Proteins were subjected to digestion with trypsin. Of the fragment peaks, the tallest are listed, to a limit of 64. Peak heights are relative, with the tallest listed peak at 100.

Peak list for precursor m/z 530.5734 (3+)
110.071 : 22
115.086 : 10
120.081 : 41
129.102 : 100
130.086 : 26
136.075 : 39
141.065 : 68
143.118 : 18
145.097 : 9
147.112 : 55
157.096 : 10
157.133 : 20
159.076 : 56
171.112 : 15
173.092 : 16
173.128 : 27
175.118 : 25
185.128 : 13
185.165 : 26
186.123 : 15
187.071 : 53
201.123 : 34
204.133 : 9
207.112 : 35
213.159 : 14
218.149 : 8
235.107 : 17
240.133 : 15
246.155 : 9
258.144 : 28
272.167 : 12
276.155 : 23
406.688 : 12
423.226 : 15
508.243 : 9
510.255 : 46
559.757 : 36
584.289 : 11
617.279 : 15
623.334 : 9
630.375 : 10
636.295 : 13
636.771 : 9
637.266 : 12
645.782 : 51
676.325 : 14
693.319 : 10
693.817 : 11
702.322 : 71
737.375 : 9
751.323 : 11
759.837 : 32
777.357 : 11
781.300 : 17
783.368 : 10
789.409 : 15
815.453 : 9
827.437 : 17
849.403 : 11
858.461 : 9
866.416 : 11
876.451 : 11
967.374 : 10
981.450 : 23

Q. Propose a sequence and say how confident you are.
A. ADLGDHDENISFEK
Match probability: 99%

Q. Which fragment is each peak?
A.
y1 147.112
y2 276.155
y3 423.226
y4 510.255
y5 623.334
y6 737.375
y7 866.416
y8 981.450
y9 2+ 559.757
y11 2+ 645.782
y12 2+ 702.322
y13 2+ 759.837
b2 187.071
b9 967.374
y1-H2O 129.102
y1-NH3 130.086
y2-H2O 258.144
y7-NH3 849.403
y11-H2O 2+ 636.771
y11-NH3 2+ 637.266
y12-H2O 2+ 693.319
y12-NH3 2+ 693.817
y13-NH3 2+ 751.323
a2 159.076
LG-CO internal 143.118
LG internal 171.112
IS-CO internal 173.128
IS internal 201.123
SF-CO internal 207.112
SF internal 235.107
imm. H 110.071
imm. F 120.081

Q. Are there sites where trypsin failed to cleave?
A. Missed sites: 0.

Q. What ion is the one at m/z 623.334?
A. The peak at m/z 623.334 is assigned to y5, which represents the last 5 residues (ISFEK), charge 1+.